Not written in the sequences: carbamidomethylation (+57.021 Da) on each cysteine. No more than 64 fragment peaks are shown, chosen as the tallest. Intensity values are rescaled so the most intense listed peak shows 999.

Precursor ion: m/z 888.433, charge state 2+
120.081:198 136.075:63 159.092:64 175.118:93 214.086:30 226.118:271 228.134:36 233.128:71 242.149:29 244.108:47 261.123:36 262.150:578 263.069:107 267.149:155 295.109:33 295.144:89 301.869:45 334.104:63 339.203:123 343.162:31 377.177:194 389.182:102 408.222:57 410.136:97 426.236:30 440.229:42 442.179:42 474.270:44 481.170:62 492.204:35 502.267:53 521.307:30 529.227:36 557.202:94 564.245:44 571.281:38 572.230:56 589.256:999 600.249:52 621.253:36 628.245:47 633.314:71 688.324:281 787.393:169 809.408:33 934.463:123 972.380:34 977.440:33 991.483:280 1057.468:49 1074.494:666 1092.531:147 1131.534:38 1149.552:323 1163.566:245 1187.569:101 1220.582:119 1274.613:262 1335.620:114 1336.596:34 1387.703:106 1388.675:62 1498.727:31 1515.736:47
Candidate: YPQLSLPNTEWNSAR
ID confidence: probable, 90%
Modified residues: none
Molecular formula: C79H118N22O25
Peak labels: 1074.494 y9; 1274.613 y11; 339.203 PQL internal; 1387.703 y12; 389.182 b3; 1187.569 y10; 175.118 y1; 233.128 a2; 633.314 y5; 159.092 imm W; 136.075 imm Y; 502.267 b4; 1057.468 y9-NH3; 1515.736 y13; 474.270 a4; 571.281 b5-H2O; 261.123 b2; 977.440 y8; 1498.727 y13-NH3; 426.236 PQLS internal

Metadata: The digesting enzyme was trypsin. These are HCD spectra acquired on Q Exactive.